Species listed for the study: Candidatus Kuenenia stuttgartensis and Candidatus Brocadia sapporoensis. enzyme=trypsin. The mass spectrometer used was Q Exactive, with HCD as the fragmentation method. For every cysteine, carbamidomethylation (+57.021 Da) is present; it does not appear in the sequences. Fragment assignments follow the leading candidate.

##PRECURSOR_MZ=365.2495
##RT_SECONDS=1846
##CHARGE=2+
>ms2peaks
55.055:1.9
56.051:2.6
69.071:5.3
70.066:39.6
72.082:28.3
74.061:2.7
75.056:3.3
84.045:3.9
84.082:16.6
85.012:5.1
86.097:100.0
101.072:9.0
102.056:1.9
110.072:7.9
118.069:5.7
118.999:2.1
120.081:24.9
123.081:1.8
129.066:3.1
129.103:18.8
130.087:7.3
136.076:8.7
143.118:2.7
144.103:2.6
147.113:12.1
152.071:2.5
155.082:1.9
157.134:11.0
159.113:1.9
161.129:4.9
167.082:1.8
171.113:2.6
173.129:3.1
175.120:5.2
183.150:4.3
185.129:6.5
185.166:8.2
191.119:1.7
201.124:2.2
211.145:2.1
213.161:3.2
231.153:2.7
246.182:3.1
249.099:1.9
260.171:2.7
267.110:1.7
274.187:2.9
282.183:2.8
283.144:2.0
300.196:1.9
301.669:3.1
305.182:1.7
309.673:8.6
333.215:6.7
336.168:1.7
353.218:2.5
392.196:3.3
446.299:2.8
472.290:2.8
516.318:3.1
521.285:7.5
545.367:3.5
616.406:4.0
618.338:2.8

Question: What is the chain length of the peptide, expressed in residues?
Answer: 7 residues.

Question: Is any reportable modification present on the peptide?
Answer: The answer is no.

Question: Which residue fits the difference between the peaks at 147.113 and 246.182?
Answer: The gap comes to 99.069. The residue that fits is valine (V), residue mass 99.068.

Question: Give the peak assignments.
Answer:
- immonium L/I, 86.097
- immonium V, 72.082
- y1-H2O, 129.103
- immonium K-NH3, 84.082
- y1, 147.113
- a2, 157.134
- internal-VI-CO, 185.166
- y1-NH3, 130.087
- y3, 333.215
- b2, 185.129
- y6, 616.406
- y5, 545.367
- internal-VI, 213.161
- y2, 246.182
- internal-IS-CO, 173.129
- y4, 446.299
- internal-AV-CO, 143.118
- internal-AV, 171.113
- internal-IS, 201.124
- y6-NH3²⁺, 300.196

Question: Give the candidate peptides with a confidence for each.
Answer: IAVISVK (confidence 99%)

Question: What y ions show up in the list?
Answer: y1, y2, y3, y4, y5 and y6.

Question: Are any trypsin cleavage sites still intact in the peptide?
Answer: None present.

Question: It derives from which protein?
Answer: Putative long chain acyl-coenzyme A synthetase (Acyl-CoA ligase) (CaiC, Q1PUQ3, Kuenenia stuttgartiensis), residues 456 to 462 (not unique: other genes encoding it, 2).

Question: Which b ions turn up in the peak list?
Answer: b2.